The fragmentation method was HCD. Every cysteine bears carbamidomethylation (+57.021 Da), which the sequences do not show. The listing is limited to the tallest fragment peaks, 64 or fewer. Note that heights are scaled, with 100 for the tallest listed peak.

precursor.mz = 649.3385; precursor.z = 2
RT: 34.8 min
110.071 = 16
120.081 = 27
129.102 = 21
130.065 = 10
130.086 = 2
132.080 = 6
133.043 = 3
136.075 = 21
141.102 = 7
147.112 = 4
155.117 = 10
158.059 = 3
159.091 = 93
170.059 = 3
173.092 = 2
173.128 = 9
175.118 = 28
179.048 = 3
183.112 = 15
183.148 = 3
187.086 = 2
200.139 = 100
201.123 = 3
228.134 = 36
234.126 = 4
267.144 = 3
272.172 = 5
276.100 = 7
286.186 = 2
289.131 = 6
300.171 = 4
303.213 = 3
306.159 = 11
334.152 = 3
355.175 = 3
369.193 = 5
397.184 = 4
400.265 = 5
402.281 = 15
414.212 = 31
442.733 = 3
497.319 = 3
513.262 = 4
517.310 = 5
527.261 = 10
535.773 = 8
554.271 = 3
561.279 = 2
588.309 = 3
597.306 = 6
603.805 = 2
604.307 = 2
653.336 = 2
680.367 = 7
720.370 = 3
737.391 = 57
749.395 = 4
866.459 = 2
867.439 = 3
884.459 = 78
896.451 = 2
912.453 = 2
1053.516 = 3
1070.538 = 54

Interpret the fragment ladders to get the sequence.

The precursor at m/z 649.3385, charge 2+, has a neutral mass of 1296.662 Da.

y series, C-terminal end first, starting from the mass of water plus a proton (19.018):
y1 175.118: +156.100 = R
y2 303.213: +128.095 = K
y3 402.281: +99.068 = V
y4 517.310: +115.029 = D
y5 680.367: +163.057 = Y
y6 737.391: +57.024 = G
y7 884.459: +147.068 = F
y8 1070.538: +186.079 = W
Gap from the last y ion to MH+: 227.13 = a gap (could be A + R, or L/I + N, or Q + V, in either order)

b ions, from the N-terminus, starting at a proton (1.007):
b2 228.134: +227.127 = a gap (could be A + R, or L/I + N, or Q + V, in either order)
b3 414.212: +186.078 = W
b4 561.279: +147.067 = F

Combined: {227.127}WFGYDVKR. These steps give only the mass of each gap.

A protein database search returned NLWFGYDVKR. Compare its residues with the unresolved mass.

227.127 Da is NL, whose residues add up to 227.127.
Calculated mass 1296.662 Da; observed 1296.662 Da.

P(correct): 99%
Assignments: 175.118 is y1 | 303.213 is y2 | 402.281 is y3 | 517.310 is y4 | 680.367 is y5 | 737.391 is y6 | 884.459 is y7 | 442.733 is y7++ | 1070.538 is y8 | 535.773 is y8++ | 228.134 is b2 | 414.212 is b3 | 561.279 is b4 | 286.186 is y2-NH3 | 720.370 is y6-NH3 | 867.439 is y7-NH3 | 1053.516 is y8-NH3 | 527.261 is y8-NH3++ | 397.184 is b3-NH3 | 200.139 is a2 | 272.172 is internal LW-CO | 300.171 is internal LW | 306.159 is internal WF-CO | 334.152 is internal WF | 120.081 is F immonium | 136.075 is Y immonium | 159.091 is W immonium